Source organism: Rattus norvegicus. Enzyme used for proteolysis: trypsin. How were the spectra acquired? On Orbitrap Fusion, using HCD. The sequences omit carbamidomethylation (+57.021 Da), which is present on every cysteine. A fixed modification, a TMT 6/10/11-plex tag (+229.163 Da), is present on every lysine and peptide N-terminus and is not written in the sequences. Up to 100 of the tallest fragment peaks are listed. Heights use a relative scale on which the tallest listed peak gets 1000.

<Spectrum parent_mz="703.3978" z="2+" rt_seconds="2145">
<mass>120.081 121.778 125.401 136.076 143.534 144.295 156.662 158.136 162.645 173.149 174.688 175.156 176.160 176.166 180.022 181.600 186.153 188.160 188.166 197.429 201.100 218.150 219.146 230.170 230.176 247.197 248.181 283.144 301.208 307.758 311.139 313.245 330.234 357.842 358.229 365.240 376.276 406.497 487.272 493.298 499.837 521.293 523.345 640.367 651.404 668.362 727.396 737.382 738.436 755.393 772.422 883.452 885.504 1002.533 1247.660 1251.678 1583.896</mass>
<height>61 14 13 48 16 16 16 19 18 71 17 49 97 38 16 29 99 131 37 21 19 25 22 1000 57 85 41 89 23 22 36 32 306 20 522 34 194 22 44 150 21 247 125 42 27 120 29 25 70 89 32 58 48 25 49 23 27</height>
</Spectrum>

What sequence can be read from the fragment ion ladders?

Given a precursor m/z of 703.3978 and a charge of 2+, the neutral mass equals 1404.781 Da.

y-ion ladder, read starting at the C-terminus, from H2O plus a proton (19.018):
y1 376.276: +357.258 = K(+229.16)
y2 523.345: +147.069 = F
y3 651.404: +128.059 = Q
y4 738.436: +87.032 = S
y5 885.504: +147.068 = F
Step from the final y ion to the whole peptide (MH+): 520.28 = a gap consistent with Q + Y, after taking off the terminal +229.16

Starting from a proton (1.007), the b series reads from the N-terminus:
b1 358.229: +357.222 = Q with the terminal +229.16
b2 521.293: +163.064 = Y
b3 668.362: +147.069 = F
b4 755.393: +87.031 = S
b5 883.452: +128.059 = Q
From the final b ion to the whole peptide (MH+ minus water): 504.33 = a gap consistent with F + K(+229.16)

The peptide QYFSQFK is the match, with a theoretical mass of 1404.781 Da.

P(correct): 0.99
Assigned peaks: y1 at 376.28 | y2 at 523.35 | y3 at 651.40 | y4 at 738.44 | y5 at 885.50 | b1 at 358.23 | b2 at 521.29 | b3 at 668.36 | b4 at 755.39 | b5 at 883.45 | b4-H2O at 737.38 | a1 at 330.23 | a2 at 493.30 | a3 at 640.37 | a4 at 727.40 | internal-YF-CO at 283.14 | internal-YF at 311.14 | Imm-F at 120.08 | Imm-Y at 136.08 | tag ion at 230.17